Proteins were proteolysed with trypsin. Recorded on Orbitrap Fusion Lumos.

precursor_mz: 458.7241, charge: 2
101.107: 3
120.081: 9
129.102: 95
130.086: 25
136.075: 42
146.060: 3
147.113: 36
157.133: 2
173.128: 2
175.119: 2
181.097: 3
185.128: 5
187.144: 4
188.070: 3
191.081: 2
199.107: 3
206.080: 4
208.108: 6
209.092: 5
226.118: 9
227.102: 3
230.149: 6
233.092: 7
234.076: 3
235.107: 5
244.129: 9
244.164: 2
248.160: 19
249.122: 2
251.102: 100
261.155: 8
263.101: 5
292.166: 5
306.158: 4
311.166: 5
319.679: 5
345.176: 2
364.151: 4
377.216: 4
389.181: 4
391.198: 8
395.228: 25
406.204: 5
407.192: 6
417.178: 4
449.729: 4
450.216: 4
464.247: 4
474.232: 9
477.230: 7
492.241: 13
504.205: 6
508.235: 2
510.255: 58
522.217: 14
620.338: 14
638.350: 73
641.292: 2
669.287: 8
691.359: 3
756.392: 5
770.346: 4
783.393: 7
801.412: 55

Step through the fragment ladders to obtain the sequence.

The precursor sits at m/z 458.7241 with charge 2+, so the neutral mass is 915.434 Da.

y-ion ladder, read starting at the C-terminus, from H2O plus a proton (19.018):
y1 147.113: +128.095 = K
y2 248.160: +101.047 = T
y3 395.228: +147.068 = F
y4 510.255: +115.027 = D
y5 638.350: +128.095 = K
y6 801.412: +163.062 = Y
Final y -> MH+: 115.03 = D

The b series goes from the N-terminus, and its starting value is a proton (1.007):
b 407.192: +406.185 = an open gap
b 522.217: +115.025 = D
b 669.287: +147.070 = F
From the last b ion to the whole peptide (MH+, less water): 229.14 = possibly K + T

It matches DYKDFTK, which is 915.434 Da by calculation.

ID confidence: 99%
Marked peaks:
- 101.107: imm(K)
- 120.081: imm(F)
- 129.102: y1-H2O
- 130.086: y1-NH3
- 136.075: imm(Y)
- 147.113: y1
- 230.149: y2-H2O
- 235.107: int DF-CO
- 244.129: int KD
- 248.160: y2
- 249.122: int FT
- 251.102: a2
- 263.101: int DF
- 292.166: int YK
- 311.166: y5-NH3(2+)
- 319.679: y5(2+)
- 364.151: int DFT
- 377.216: y3-H2O
- 389.181: b3-H2O
- 391.198: int KDF
- 395.228: y3
- 407.192: b3
- 492.241: y4-H2O
- 504.205: b4-H2O
- 510.255: y4
- 522.217: b4
- 620.338: y5-H2O
- 638.350: y5
- 641.292: a5
- 669.287: b5
- 801.412: y6